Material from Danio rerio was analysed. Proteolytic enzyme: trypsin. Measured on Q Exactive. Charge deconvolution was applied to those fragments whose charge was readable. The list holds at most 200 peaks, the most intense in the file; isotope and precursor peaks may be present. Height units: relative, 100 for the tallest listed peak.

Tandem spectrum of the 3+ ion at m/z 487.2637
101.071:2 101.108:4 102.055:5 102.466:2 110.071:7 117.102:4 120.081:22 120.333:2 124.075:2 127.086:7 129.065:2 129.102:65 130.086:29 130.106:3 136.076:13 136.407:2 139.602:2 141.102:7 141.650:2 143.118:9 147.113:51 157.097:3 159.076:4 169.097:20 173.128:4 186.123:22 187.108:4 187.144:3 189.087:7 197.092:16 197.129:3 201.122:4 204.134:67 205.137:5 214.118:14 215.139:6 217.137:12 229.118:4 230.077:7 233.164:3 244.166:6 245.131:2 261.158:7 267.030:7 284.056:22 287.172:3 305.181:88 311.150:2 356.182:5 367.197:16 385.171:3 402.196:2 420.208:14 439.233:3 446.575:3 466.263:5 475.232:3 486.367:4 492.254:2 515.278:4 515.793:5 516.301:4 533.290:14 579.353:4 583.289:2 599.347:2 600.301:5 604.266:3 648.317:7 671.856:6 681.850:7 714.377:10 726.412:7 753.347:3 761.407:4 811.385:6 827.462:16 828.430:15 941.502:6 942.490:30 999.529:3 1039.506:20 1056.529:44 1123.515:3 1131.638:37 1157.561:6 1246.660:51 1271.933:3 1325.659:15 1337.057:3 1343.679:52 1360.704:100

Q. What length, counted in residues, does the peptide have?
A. Number of residues: 13.

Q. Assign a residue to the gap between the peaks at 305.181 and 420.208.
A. Between the peaks lies a gap of 115.027, matching aspartate (D), for which the residue mass is 115.027.

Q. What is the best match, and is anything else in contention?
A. VNDTIRIDLDTGK - 0.99

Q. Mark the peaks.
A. imm(K) = 101.108 | y1-H2O = 129.102 | y1-NH3 = 130.086 | y1-H2O isotope = 130.106 | y1 = 147.113 | TG internal = 159.076 | a2 = 186.123 | y2-NH3 = 187.108 | TI-CO internal = 187.144 | b2-NH3 = 197.092 | TI-H2O internal = 197.129 | ID-CO internal = 201.122 | y2 = 204.134 | y2 isotope = 205.137 | b2 = 214.118 | TI internal = 215.139 | ID internal = 229.118 | ND internal = 230.077 | y3-H2O = 287.172 | y3 = 305.181 | y4-H2O = 402.196 | y4 = 420.208 | y5-H2O = 515.278 | y9 2+ = 515.793 | y5 = 533.290 | y6 = 648.317 | y12-H2O 2+ = 671.856 | y7 = 761.407 | y10 = 1131.638 | y11 = 1246.660 | y12-NH3 = 1343.679 | y12 = 1360.704

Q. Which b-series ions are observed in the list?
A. b2.

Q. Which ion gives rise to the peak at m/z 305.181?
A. Peak m/z 305.181 -> y3: the last 3 residues (TGK), charge 1+.

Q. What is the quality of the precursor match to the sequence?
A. The theoretical value, m/z 487.2632, yields a relative error of +1.0 ppm.

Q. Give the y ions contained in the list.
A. y1, y2, y3, y4, y5, y6, y7, y9, y10, y11 and y12.